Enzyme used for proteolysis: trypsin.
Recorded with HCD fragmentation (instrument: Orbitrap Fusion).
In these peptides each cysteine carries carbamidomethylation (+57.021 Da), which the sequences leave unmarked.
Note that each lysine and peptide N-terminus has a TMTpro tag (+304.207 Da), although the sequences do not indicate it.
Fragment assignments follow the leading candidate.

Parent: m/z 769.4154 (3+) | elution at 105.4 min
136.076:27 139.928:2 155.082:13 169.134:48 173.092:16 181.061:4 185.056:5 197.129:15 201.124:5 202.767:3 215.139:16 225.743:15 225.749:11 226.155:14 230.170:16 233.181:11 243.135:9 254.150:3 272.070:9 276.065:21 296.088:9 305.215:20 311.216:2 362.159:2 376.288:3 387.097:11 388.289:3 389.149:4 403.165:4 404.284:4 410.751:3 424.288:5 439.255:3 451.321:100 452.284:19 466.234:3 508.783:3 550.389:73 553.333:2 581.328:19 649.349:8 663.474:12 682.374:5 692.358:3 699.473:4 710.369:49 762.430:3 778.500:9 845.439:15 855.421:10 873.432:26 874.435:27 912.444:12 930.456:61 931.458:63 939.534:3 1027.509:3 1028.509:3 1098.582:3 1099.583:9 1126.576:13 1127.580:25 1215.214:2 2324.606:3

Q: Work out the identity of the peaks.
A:
y_1 451.321
y_2 550.389
y_3 663.474
y_4 778.500
b_1 452.284
b_2 581.328
b_3 710.369
b_4 873.432
b_5 930.456
b_6 1027.509
b_7 1126.576
b_3-H2O 692.358
b_4-H2O 855.421
b_5-H2O 912.444
a_1 424.288
a_2 553.333
a_3 682.374
a_4 845.439
a_7 1098.582
internal-GP 155.082
internal-PV-CO 169.134
internal-PV 197.129
internal-IE-CO 215.139
internal-IE 243.135
internal-GPV 254.150
internal-CD 276.065
internal-CDI 389.149
internal-IEC 403.165
internal-PVIE 439.255
imm. Y 136.076
tag ion 305.215
b_4 13C 874.435
b_5 13C 931.458
b_6 13C 1028.509

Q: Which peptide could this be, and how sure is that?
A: FEEYGPVIECDIVK
Confidence in the match: 0.99

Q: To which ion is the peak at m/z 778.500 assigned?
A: m/z 778.500, ion y_4, the last 4 residues (DIVK), charge 1+.